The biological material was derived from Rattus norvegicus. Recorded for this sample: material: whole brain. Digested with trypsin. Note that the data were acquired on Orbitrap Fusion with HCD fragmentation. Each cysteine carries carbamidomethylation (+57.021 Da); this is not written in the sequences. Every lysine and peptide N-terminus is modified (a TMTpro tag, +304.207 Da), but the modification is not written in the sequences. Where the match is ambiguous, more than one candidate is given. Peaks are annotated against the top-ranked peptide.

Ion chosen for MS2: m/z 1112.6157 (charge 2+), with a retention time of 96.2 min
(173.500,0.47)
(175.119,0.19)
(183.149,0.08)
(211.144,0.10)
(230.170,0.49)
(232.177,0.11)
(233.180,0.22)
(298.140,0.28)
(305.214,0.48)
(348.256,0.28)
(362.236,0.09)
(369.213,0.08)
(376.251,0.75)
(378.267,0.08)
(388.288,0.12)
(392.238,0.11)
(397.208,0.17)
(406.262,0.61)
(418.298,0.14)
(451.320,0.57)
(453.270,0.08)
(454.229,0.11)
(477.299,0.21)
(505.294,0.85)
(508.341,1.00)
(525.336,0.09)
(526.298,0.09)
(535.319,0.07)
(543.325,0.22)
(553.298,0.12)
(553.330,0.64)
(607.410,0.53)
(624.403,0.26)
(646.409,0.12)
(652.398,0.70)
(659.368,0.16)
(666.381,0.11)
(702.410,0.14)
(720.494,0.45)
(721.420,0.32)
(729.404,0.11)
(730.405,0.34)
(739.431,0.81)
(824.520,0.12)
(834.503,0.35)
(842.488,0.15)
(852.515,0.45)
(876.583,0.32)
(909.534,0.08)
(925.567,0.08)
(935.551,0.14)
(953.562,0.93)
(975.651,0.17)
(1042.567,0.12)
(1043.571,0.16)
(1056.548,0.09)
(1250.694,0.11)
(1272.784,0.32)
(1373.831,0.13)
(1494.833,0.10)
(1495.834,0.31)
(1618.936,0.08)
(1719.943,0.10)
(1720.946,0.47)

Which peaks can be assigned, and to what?
y1 +R (175.119), y5 (543.325), y6 +W (729.404), y7 +L (842.488), y9 +AE (1042.567), y13 (1494.833), y16 +PGA (1719.943), b1 +A (376.251), b2 +E (505.294), b4 +PG (659.368), b5 +A (730.405), b12 (1495.834), y5-NH3 (526.298), a1 (348.256), a2 (477.299), a5 (702.410), internal PSLA (369.213), internal PLLE (453.270), tag ion (305.214), y9 isotope (1043.571)

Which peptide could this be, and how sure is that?
AEPGAPLLEAELWPSLAR
Posterior probability: 99%